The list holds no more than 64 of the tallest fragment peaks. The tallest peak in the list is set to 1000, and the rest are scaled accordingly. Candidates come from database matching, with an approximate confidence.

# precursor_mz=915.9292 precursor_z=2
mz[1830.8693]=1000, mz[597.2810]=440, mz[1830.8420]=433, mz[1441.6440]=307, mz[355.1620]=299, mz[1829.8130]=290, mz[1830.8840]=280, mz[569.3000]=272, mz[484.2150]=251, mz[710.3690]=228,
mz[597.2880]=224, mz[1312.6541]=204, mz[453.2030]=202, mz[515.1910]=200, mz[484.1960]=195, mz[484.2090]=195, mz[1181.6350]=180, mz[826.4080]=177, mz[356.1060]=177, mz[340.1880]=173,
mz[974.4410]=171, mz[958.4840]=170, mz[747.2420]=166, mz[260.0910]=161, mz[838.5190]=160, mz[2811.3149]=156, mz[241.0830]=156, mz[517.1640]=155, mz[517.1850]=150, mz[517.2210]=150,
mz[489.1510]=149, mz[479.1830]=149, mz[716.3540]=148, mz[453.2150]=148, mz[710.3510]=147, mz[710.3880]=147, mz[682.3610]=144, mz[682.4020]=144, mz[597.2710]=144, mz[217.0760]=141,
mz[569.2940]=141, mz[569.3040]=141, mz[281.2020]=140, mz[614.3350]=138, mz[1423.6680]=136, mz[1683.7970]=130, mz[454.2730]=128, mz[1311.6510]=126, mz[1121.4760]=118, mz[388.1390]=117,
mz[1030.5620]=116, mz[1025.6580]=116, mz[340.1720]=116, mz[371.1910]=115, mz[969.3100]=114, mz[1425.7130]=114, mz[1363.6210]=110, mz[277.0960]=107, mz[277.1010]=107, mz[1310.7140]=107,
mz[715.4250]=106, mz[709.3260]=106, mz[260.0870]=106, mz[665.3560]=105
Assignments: 277.1010 is y(2)+, 1121.4760 is y(9)+, 1363.6210 is y(11)+, 340.1880 is b(3)+, 597.2880 is b(5)+, 710.3690 is b(6)+, 1181.6350 is b(10)+, 1310.7140 is b(11)+, 1425.7130 is b(12)+, 1683.7970 is b(14)+, 388.1390 is y(3)-H2O+, 569.2940 is a(5)+, 1830.8420 is parent+
Call: LPEQEIKTLEEDEEE
Reliability: probable
Modified residues: none; Formula: C77H123N17O34; Error: +1.1 ppm; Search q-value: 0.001; Source protein: Ran-specific GTPase-activating protein (RANBP1, P43487); Location: 33-47; Observed mass: 1829.844 Da; Order taken from the database: L1-E3, K7-E10

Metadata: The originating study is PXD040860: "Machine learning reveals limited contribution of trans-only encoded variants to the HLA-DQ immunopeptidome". The biological source of the sample is Homo sapiens. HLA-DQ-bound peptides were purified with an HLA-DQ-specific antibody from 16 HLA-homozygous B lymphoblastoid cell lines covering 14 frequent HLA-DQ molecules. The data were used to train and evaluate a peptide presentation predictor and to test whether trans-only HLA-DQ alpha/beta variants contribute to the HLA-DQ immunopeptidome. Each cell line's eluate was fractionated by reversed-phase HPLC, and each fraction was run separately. Experimental condition: run type: fraction series; strain: IHW09093; material: HLA-homozygous B lymphoblastoid cells; medium: RPMI with 15% fetal bovine serum and sodium pyruvate; extract: HLA-DQ-bound peptides (SPVL3 antibody affinity eluate); fraction: RP-HPLC fraction 21. Data were acquired on peptides that had not been treated with a protease. MS instrument: TripleTOF 5600.